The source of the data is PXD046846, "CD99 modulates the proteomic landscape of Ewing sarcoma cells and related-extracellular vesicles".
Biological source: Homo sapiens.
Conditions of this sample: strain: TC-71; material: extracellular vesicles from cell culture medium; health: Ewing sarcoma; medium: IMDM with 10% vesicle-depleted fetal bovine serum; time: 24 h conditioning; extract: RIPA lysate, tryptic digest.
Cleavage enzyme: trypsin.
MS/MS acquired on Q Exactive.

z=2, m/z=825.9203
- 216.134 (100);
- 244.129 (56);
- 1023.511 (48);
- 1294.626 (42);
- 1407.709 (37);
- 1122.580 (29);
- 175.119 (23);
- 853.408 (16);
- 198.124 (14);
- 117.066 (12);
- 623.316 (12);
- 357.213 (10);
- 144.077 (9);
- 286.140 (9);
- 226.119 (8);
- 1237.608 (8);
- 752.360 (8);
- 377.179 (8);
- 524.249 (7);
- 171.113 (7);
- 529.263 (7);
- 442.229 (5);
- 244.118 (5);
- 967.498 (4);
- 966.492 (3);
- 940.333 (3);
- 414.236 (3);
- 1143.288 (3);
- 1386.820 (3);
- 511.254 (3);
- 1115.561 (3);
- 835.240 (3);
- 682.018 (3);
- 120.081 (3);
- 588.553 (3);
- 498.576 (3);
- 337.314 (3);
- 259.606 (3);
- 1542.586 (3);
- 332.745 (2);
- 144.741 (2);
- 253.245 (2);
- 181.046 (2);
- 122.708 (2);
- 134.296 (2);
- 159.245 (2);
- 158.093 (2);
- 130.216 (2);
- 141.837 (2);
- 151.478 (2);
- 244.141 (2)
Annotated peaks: y1 175.119; y3 377.179; y4 524.249; y5 623.316; y6 752.360; y7 853.408; y8 966.492; y9 1023.511; y10 1122.580; y11 1237.608; y12 1294.626; y13 1407.709; b2 244.129; b3 357.213; b4 414.236; b5 529.263; y1-NH3 158.093; b2-H2O 226.119; b5-H2O 511.254; a1 117.066; a2 216.134; int(LG) 171.113; int(LGD) 286.140; Imm-F 120.081; y8 13C 967.498
Rank 1: [+57.0215]-SVLGDVGITEVFSDR
Reliability: possible
Precursor neutral mass: 1649.826 Da